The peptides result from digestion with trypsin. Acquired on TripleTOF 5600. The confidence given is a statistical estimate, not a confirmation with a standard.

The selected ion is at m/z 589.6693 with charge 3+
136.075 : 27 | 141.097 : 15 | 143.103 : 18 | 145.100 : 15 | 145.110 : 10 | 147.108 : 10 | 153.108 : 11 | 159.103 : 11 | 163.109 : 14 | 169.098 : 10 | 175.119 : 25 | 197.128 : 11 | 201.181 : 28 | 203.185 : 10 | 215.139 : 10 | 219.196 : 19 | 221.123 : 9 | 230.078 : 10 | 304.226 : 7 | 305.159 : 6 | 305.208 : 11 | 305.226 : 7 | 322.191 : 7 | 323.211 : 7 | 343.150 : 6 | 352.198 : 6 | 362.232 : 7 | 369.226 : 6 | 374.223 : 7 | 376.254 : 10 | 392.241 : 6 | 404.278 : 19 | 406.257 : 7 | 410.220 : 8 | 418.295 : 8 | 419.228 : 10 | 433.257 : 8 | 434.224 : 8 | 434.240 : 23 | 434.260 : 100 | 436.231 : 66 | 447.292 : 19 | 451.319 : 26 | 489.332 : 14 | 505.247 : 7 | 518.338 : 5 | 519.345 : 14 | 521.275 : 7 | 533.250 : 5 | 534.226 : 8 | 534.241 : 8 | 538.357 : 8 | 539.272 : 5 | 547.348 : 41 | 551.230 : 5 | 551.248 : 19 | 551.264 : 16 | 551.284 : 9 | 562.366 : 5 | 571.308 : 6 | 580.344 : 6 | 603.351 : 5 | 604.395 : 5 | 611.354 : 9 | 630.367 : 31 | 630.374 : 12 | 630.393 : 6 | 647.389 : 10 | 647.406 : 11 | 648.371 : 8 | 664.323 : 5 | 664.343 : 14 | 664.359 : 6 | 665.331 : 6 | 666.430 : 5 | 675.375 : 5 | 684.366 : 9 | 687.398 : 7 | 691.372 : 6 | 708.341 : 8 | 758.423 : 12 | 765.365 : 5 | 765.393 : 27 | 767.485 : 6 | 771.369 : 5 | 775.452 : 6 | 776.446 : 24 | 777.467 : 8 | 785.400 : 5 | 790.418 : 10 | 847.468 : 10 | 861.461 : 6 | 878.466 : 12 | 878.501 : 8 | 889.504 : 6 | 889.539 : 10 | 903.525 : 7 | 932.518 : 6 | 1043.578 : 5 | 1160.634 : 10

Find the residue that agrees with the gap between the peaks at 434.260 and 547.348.
With a residue mass of 113.084, leucine or isoleucine (L/I) matches the gap of 113.088.

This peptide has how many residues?
The peptide is 12 residues long.

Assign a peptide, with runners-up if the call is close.
- [+304.2054]-EITQLLTLDNFR: very strong

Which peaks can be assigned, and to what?
y1 = 175.119, y2-NH3 = 305.159, y2 = 322.191, a1 = 406.257, b1 = 434.260, y3 = 436.231, a2 = 519.345, y4-H2O = 533.250, y4-NH3 = 534.226, b2 = 547.348, y4 = 551.264, b3-H2O = 630.374, y5 = 664.343, b4-H2O = 758.423, y6 = 765.393, b4 = 776.446, y7-NH3 = 861.461, y7 = 878.466, b5 = 889.539

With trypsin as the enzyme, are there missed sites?
Zero missed sites.

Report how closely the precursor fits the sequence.
Against the calculated m/z of 589.6700, the error is -1.1 ppm.